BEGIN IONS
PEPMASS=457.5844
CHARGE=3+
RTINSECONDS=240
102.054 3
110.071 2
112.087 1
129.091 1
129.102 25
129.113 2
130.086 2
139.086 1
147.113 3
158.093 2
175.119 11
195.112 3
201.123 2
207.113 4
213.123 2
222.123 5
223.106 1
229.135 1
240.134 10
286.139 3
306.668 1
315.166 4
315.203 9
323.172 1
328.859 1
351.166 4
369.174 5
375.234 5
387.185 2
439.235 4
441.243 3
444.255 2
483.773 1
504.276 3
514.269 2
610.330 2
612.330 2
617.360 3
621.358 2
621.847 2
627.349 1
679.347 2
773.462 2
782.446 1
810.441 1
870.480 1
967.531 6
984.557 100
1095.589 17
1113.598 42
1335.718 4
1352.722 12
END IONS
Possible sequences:
- EKEPNRLESLR (0.99)
Formula: C57H99N19O20; Precursor error: -0.0 ppm; Backbone bonds with an ion: 8 of 10; Neutral mass: 1369.731 Da; Order taken from the database: E1-K2, S9-L10
Fragment assignments:
- 102.05: a1+
- 112.09: immonium R-NH3
- 129.11: immonium R
- 158.09: y1-NH3+
- 175.12: y1+
- 201.12: int SL
- 240.13: b2-H2O+
- 328.86: y8+++
- 369.17: b3-H2O+
- 375.23: y3+
- 387.19: b3+
- 444.26: y7++
- 483.77: y8-H2O++
- 504.28: y4+
- 610.33: int PNRLE
- 617.36: y5+
- 773.46: y6+
- 870.48: y7-NH3+
- 967.53: y8-NH3+
- 984.56: y8+
- 1095.59: y9-H2O+
- 1113.60: y9+

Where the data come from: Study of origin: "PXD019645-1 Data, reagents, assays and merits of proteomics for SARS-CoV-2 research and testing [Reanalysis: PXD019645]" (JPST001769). Protein digestion was performed with trypsin. Measured on Orbitrap Fusion Lumos.